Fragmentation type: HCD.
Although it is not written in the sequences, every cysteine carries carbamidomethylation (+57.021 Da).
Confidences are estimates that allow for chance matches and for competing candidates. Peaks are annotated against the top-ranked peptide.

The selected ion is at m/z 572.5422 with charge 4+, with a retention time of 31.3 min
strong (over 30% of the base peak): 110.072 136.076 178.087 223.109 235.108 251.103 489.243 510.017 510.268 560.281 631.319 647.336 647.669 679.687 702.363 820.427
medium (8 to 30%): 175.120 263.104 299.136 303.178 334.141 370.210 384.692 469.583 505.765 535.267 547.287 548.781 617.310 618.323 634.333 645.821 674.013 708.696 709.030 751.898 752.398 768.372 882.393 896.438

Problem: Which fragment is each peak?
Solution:
imm. Y 136.076
a2 223.109
y21+++ 679.687
y21++++ 13C 510.268
y6 560.281
y21++++ 510.017
y7 631.319
y20+++ 13C 647.669
y15++ 702.363
b2 251.103
y17++ 820.427
imm. H 110.072
y5 489.243
y20+++ 647.336
y14++ 645.821
y16++ 13C 752.398
y16++ 751.898
y12++ 548.781
y8++ 384.692
y10 896.438
y8 768.372
y17+++ 547.287
y22+++ 13C 709.030
internal PSNVHV 634.333
internal PSNVH 535.267
internal PSN 299.136
y3 303.178
y19+++ 618.323
y22+++ 708.696
y13++ 617.310
y1 175.120

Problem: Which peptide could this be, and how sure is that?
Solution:
  YSPSNVHVIGHSLGAHAAGEAGR (very high)